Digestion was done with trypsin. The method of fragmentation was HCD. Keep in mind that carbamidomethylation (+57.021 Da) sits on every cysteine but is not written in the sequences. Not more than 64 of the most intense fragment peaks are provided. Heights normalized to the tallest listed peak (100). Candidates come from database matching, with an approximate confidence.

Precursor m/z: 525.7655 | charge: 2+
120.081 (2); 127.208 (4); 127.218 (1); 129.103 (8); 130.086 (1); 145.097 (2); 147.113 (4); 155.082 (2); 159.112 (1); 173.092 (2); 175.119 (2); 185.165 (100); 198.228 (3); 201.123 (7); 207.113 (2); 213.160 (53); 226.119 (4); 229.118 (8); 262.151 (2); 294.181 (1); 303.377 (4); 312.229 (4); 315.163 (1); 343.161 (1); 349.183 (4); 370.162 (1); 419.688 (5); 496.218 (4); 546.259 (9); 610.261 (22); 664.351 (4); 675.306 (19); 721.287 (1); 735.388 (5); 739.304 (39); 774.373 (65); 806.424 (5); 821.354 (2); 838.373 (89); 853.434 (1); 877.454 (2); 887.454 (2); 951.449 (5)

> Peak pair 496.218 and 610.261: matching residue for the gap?
The residue mass of asparagine (N) is 114.043, which matches the gap of 114.043.

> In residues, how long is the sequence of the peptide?
A total of 9 residues.

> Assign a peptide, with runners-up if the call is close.
VIVENM(ox)SSR (prob. 99%)

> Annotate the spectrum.
185.165 (a2+), 838.373 (y7+), 774.373 (y7-CH4SO+), 213.160 (b2+), 739.304 (y6+), 610.261 (y5+), 675.306 (y6-CH4SO+), 546.259 (y5-CH4SO+), 229.118 (internal VE), 201.123 (internal VE-CO), 951.449 (y8+), 419.688 (y7++), 349.183 (y3+), 496.218 (y4+), 312.229 (b3+), 887.454 (y8-CH4SO+), 175.119 (y1+), 262.151 (y2+), 721.287 (y6-H2O+), 343.161 (internal VEN)

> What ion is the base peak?
The signal at m/z 185.165 corresponds to a2+, namely the first 2 residues (VI), charge 1+, minus CO.